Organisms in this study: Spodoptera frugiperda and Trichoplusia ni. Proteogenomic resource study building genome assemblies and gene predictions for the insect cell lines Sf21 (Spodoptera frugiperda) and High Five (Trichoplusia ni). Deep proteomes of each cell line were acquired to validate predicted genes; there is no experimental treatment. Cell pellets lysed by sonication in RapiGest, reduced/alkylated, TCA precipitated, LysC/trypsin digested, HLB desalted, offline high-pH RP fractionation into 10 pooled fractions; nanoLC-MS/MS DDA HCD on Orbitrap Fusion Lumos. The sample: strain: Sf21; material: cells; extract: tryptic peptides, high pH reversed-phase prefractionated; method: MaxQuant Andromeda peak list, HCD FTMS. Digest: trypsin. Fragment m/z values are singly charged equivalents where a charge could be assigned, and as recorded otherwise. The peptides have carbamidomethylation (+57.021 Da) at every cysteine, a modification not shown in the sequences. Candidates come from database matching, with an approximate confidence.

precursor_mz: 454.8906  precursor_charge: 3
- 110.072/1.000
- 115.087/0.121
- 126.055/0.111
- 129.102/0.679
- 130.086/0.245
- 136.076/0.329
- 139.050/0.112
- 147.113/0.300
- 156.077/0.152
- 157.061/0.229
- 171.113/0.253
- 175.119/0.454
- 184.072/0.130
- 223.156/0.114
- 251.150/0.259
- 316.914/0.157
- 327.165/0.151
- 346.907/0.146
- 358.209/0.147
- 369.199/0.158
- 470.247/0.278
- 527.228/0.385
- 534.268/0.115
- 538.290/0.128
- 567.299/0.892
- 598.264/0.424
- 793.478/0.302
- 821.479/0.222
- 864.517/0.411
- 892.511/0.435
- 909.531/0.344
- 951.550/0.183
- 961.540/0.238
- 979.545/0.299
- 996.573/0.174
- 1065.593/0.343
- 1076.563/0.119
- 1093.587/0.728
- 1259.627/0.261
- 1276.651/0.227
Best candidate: HLM(ox)EAPTPTGHR
Chance of being right: 0.99
Chemical formula: C57H91N19O18S
Monoisotopic mass: 1361.6510 Da
Error: -0.8 ppm
Matched intensity: 35%
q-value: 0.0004
Measured neutral mass: 1361.650 Da
Fragment matches:
175.119 y1
369.199 y3
470.247 y4
567.299 y5
251.150 b2
527.228 b4
598.264 b5
534.268 b5-CH4SO
223.156 a2
110.072 immonium H